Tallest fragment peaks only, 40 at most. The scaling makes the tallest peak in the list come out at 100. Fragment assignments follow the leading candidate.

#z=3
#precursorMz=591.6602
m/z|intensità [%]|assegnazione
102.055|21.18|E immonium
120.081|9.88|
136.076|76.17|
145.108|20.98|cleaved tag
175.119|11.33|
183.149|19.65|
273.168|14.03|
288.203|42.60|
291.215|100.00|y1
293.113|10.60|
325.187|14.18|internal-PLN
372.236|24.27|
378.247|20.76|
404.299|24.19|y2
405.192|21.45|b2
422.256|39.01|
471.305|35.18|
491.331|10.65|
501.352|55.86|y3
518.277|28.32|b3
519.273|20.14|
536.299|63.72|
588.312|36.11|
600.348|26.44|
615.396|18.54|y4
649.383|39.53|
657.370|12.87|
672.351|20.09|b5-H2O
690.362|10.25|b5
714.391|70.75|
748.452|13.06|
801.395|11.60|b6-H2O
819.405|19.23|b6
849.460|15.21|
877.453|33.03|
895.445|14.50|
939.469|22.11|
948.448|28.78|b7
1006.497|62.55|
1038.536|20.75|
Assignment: [iTRAQ4plex]-MEIATEEPLNPIK[iTRAQ4plex] (99%)
Modifications: an iTRAQ 4-plex tag on the N-terminus and an iTRAQ 4-plex tag on K13
Chemical formula: C73[13C]6H133N17[15N]2O24S
Precursor error: -2.6 ppm
Explained intensity: 34%
Backbone bonds with an ion: 9 of 12
Protein match: Inorganic pyrophosphatase 2, mitochondrial (Ppa2, Q91VM9)
Measured neutral mass: 1771.959 Da

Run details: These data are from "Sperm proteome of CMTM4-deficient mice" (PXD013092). The sample material stems from Mus musculus. The sample: material: sperm; itraq mix: Cmtm4 knockout and wild type. Digested with trypsin. Acquisition instrument: Q Exactive.